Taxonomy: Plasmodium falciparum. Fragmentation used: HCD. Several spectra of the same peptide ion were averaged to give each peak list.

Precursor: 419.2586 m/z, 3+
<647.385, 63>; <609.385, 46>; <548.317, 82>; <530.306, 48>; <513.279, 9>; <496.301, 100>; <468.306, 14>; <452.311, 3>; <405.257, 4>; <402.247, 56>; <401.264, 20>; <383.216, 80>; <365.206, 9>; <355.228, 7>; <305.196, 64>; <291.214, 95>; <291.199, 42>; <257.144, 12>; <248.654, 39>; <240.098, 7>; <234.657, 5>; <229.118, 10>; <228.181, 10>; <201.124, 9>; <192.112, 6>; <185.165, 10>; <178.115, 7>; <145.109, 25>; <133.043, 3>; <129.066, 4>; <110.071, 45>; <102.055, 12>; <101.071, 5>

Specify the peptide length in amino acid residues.
Number of residues: 8.

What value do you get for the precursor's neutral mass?
1254.754 Da = 3 × (m/z − 1.00728).

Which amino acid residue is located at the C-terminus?
That is lysine (K).

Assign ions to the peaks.
Imm-Q	101.071
Imm-E	102.055
Imm-H	110.071
cleaved tag	145.109
b2++	192.112
int(VE-CO)	201.124
int(VE)	229.118
b3++	248.654
y1	291.214
b4++	305.196
b2-H2O	365.206
b2	383.216
y2-H2O	401.264
y2-NH3	402.247
a3	468.306
b3	496.301
y3-H2O	530.306
y3	548.317
b4	609.385
y4	647.385

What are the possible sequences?
[+144.1021]-THLLVEQK[+144.1021] (prob. 99%)

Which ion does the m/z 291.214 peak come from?
The m/z 291.214 peak is y1, meaning the last residue (K), charge 1+.

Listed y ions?
y1, y3 and y4.

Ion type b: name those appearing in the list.
b2, b3 and b4.